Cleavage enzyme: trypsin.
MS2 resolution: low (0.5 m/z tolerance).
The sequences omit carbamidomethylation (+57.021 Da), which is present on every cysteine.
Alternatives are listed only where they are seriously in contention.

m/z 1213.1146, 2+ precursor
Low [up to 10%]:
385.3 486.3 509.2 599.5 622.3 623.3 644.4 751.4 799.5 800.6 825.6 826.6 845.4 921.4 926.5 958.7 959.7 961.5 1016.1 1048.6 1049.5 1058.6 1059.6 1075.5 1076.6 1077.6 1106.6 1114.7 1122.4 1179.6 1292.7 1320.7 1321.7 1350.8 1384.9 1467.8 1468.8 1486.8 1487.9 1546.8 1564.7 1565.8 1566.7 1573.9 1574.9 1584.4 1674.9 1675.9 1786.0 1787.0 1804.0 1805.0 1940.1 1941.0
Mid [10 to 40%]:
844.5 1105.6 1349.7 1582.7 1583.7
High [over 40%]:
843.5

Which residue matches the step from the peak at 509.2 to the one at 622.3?
With a residue mass of 113.1, leucine or isoleucine (L/I) matches the gap of 113.1.

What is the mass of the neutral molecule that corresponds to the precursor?
The value is 2424.215 Da, the product of (m/z − 1.00728) and 2.

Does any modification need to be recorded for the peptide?
Yes, modified as follows: cyclisation to pyroglutamate on the N-terminus.

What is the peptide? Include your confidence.
1. (pyro)-QSPVNIETSHMIFDPFLTPLR: almost certain

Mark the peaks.
y3 at 385.3 | y4 at 486.3 | y5 at 599.5 | y7 at 843.5 | y8 at 958.7 | y9 at 1105.6 | y11 at 1349.7 | y12 at 1486.8 | y13 at 1573.9 | y14 at 1674.9 | y15 at 1804.0 | b5 at 509.2 | b6 at 622.3 | b7 at 751.4 | b10 at 1076.6 | b12 at 1320.7 | b13 at 1467.8 | b14 at 1582.7 | y7-H2O at 825.6 | y7-NH3 at 826.6 | y15-H2O at 1786.0 | b9-H2O at 921.4 | b10-H2O at 1058.6 | b14-H2O at 1564.7 | b14-NH3 at 1565.8 | a10 at 1048.6 | b6 isotope at 623.3 | y7 isotope at 844.5 | y8 isotope at 959.7 | b10 isotope at 1077.6 | y9 isotope at 1106.6 | b12 isotope at 1321.7 | y11 isotope at 1350.8 | y12 isotope at 1487.9 | b14-NH3 isotope at 1566.7 | y13 isotope at 1574.9 | b14 isotope at 1583.7 | y14 isotope at 1675.9 | y15 isotope at 1805.0

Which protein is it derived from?
Carbonic anhydrase-related protein 10 (Ca10, P61215, Mus musculus), residues 66 to 86; the same sequence is also encoded elsewhere (other genes: 3).

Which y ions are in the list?
y3, y4, y5, y7, y8, y9, y11, y12, y13, y14 and y15.

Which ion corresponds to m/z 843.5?
The ion y7 gives the peak at m/z 843.5; it corresponds to the last 7 residues (PFLTPLR), charge 1+.